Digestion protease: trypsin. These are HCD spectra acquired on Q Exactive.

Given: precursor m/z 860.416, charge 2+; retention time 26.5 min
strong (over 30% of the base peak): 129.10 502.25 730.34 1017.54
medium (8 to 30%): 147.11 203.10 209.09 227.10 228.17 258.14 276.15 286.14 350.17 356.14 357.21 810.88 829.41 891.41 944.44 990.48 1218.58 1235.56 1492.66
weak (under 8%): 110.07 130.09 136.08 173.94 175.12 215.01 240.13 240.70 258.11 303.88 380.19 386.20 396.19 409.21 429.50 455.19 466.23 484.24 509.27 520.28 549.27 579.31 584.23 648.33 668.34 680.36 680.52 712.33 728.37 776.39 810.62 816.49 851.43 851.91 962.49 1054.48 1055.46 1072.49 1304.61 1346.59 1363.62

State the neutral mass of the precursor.
1718.817 Da, where the mass equals 2 times (m/z − 1.00728).

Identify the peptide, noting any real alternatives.
VKEQYQDVPMPEEK, 0.99

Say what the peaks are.
| m/z | ion |
|---|---|
| 502.25 | y4 |
| 730.34 | y6 |
| 129.10 | y1-H2O |
| 1492.66 | y12 |
| 990.48 | b8 |
| 1235.56 | y10 |
| 829.41 | y7 |
| 1218.58 | b10 |
| 944.44 | y8 |
| 147.11 | y1 |
| 891.41 | b7 |
| 276.15 | y2 |
| 810.88 | y13 2+ |
| 356.14 | internal PEE |
| 228.17 | b2 |
| 258.14 | y2-H2O |
| 209.09 | internal PE-H2O |
| 357.21 | b3 |
| 227.10 | internal PE |
| 1072.49 | y9 |
| 130.09 | y1-NH3 |
| 1346.59 | y11-NH3 |
| 1055.46 | y9-NH3 |
| 1363.62 | y11 |
| 712.33 | y6-H2O |
| 648.33 | b5 |
| 962.49 | a8 |
| 136.08 | Imm-Y |
| 455.19 | internal PMPE |
| 386.20 | internal KEQ |
| 484.24 | y4-H2O |
| 776.39 | b6 |
| 258.11 | internal EQ |
| 1054.48 | y9-H2O |
| 549.27 | internal KEQY |

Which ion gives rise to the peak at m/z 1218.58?
Ion: b10. m/z: 1218.58. Corresponds to the first 10 residues (VKEQYQDVPM), charge 1+.

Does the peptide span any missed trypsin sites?
1 skipped, after K2.

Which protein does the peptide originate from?
Plakophilin-2 (PKP2, Q99959), residues 655 to 668.

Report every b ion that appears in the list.
b2, b3, b5, b6, b7, b8 and b10.